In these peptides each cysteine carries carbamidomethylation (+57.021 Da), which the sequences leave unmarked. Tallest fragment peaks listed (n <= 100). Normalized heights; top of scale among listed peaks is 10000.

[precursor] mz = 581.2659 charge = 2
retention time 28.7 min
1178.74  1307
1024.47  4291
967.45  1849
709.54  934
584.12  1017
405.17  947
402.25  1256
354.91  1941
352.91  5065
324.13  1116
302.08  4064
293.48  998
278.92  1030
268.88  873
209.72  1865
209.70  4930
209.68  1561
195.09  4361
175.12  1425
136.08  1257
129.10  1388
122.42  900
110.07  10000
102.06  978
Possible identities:
1. HGEYGTDLNR (confidence 99%)
Calculated monoisotopic mass: 1160.5210 Da
Error: -3.3 ppm
Share of listed intensity explained: 48%
Backbone bonds with an ion: 5 of 9
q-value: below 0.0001
Residues the ladder does not order: Y4-D7, L8-N9
Labelled peaks:
* 110.07 = imm. H
* 195.09 = b2
* 1024.47 = y9
* 967.45 = y8
* 175.12 = y1
* 136.08 = imm. Y
* 402.25 = y3
* 324.13 = b3
* 102.06 = imm. E

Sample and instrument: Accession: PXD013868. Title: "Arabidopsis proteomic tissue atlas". The sample was sourced from Arabidopsis thaliana. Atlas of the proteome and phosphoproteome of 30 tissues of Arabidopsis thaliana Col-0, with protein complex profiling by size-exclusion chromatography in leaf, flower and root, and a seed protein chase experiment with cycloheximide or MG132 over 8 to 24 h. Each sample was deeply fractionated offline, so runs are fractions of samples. The sample: strain: Columbia-0; genotype: wild type. Digestion protease: trypsin. Note that the data were acquired on Q Exactive HF with HCD fragmentation.